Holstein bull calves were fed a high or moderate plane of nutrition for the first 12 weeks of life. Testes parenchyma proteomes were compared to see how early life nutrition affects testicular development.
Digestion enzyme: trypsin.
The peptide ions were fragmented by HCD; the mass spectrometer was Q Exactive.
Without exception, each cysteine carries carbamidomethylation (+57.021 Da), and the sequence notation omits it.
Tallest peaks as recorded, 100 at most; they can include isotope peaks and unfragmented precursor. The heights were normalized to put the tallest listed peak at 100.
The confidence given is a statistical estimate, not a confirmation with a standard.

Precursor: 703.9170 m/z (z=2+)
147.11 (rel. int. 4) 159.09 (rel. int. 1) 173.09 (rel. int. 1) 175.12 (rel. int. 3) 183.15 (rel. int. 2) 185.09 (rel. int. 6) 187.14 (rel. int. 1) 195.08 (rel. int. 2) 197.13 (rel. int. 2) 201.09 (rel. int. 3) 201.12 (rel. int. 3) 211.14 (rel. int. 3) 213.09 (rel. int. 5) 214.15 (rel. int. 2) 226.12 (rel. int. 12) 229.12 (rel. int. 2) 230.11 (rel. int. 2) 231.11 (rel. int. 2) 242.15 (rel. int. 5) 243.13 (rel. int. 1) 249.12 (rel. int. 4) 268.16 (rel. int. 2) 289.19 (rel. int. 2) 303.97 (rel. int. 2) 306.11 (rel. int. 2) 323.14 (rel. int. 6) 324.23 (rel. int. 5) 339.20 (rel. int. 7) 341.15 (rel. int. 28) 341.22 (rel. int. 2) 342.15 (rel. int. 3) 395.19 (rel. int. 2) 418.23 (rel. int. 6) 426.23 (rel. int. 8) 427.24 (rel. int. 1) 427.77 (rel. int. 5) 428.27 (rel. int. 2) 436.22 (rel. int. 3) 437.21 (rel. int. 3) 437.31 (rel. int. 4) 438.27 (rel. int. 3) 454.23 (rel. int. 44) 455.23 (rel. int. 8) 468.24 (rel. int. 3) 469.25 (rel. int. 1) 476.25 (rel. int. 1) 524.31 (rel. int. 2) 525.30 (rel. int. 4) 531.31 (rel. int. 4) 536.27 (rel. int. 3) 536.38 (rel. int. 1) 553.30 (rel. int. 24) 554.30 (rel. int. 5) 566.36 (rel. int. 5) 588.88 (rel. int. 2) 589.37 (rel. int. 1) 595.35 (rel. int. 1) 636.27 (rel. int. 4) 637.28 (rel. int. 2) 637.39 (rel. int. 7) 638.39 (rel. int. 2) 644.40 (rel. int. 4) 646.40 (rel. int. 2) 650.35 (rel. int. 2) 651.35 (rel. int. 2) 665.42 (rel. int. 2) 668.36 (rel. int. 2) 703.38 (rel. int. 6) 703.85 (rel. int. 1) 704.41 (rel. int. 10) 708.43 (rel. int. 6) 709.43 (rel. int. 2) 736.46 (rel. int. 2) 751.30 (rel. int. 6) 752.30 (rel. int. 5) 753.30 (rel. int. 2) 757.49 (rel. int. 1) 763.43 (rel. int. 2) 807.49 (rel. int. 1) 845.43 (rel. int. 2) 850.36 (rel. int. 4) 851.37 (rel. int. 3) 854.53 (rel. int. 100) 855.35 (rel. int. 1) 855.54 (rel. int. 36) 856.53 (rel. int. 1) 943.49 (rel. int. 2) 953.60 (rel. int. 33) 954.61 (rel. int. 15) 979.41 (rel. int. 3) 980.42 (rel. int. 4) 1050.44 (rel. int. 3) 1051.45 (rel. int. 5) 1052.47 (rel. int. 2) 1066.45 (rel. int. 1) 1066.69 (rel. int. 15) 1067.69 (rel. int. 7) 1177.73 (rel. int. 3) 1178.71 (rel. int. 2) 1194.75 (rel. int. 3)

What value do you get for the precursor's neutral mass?
A neutral mass of 1405.819 Da follows from (m/z − 1.00728) × 2.

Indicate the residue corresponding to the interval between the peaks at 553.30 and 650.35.
It works out to 97.05, which fits proline (P) (residue mass 97.05).

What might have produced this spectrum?
DPQLVPILIEAAK (0.99)

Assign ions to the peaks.
y1 147.11
internal EA-CO 173.09
internal PI-CO 183.15
a2 185.09
b2-H2O 195.08
internal VP 197.13
internal EA 201.09
y2-NH3 201.12
internal PI 211.14
b2 213.09
internal QL-CO 214.15
internal PQ 226.12
internal QL 242.15
internal IE 243.13
y3 289.19
b3-H2O 323.14
internal PIL 324.23
internal PQL 339.20
b3 341.15
internal QLV 341.22
b3 13C 342.15
y4 418.23
a4 426.23
y8++ 427.77
y8++ 13C 428.27
b4-H2O 436.22
b4-NH3 437.21
internal PILI 437.31
internal PQLV 438.27
b4 454.23
b4 13C 455.23
a5 525.30
y5 531.31
b5-NH3 536.27
b5 553.30
b5 13C 554.30
internal PILIE 566.36
y11-H2O++ 588.88
y11-H2O++ 13C 589.37
y12-H2O++ 637.39
y6 644.40
y12++ 646.40
b6 650.35
b6 13C 651.35
y7 757.49
b7 763.43
y8 854.53
y8 13C 855.54
y9 953.60
y9 13C 954.61
y10 1066.69
y10 13C 1067.69
y11-NH3 1177.73
y11 1194.75

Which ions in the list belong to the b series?
b2, b3, b4, b5, b6 and b7.

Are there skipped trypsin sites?
Zero missed sites.

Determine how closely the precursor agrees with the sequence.
That is an error of +1.0 ppm, since the calculated m/z is 703.9163.

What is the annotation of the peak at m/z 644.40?
Assignment for m/z 644.40: y6, i.e. the last 6 residues (LIEAAK), charge 1+.